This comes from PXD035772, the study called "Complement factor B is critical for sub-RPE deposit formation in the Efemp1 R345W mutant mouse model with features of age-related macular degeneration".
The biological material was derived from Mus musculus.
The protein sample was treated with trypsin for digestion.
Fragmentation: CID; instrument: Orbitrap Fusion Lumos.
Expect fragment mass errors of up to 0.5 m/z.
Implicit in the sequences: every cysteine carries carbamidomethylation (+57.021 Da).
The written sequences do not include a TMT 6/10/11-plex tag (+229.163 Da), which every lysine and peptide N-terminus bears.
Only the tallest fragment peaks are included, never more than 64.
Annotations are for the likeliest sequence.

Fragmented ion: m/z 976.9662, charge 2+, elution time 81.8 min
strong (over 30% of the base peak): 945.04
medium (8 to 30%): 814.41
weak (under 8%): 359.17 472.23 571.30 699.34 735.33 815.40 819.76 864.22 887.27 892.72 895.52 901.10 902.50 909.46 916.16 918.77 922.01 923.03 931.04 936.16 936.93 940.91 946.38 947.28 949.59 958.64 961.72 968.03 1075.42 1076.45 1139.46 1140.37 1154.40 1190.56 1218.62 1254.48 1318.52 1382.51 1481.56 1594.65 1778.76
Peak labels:
m/z 735.33: y6
m/z 1139.46: y9 +M[Oxidation]QE
m/z 1382.51: y11 +QD
m/z 571.30: b3 +ELV
m/z 814.41: b5 +QD
m/z 1778.76: b13
m/z 968.03: p-H2O²⁺
m/z 815.40: b5 13C
m/z 1140.37: y9 13C
Peptide: ELVQDM[Oxidation]QESVNMER
Match confidence: 0.99
Alternative assignments: none
Elemental formula: C76[13C]4H134N21[15N]O30S2; Mass error: -0.2 ppm; Backbone bonds with an ion: 4 of 13; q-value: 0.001; From protein: Rod cGMP-specific 3',5'-cyclic phosphodiesterase subunit beta (Pde6b, P23440); Position in protein: 61-74; Protein's organism: Mus musculus; Observed mass: 1951.918 Da